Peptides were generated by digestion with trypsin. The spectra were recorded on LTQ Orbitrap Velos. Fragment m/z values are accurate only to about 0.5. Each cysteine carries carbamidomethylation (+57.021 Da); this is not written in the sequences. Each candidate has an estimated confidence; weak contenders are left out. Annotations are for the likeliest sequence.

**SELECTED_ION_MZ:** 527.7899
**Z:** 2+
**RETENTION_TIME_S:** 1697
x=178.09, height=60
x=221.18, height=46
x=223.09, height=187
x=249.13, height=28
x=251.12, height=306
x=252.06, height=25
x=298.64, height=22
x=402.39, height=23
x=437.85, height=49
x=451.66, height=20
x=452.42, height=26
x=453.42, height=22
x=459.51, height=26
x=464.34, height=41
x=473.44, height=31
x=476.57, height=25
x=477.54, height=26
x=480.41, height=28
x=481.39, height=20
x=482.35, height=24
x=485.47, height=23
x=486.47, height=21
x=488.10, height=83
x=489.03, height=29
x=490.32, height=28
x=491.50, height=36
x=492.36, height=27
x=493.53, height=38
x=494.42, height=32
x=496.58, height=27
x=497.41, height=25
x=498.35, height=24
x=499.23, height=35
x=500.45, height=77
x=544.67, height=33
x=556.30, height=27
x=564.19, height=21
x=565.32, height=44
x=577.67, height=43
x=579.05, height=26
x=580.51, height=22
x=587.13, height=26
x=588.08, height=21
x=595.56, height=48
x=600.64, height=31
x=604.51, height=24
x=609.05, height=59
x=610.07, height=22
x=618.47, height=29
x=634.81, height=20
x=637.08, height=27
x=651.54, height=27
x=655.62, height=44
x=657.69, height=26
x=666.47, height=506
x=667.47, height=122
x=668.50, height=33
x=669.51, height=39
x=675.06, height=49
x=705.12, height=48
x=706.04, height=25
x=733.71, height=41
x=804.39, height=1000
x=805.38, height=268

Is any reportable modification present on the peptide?
No reportable modification.

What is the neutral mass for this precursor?
Applying (m/z − 1.00728) × 2 yields 1053.565 Da.

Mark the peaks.
804.39 [y7], 251.12 [b2 +HI], 464.34 [b4 +VN], 666.47 [b6 +MA], 223.09 [a2], 667.47 [b6 M+1], 805.38 [y7 M+1]

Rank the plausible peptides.
HIVNMAIEK
How sure: firm, 98%
Other candidates: none found

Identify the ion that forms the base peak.
The peak at m/z 804.39 is y7: the last 7 residues (VNMAIEK), charge 1+.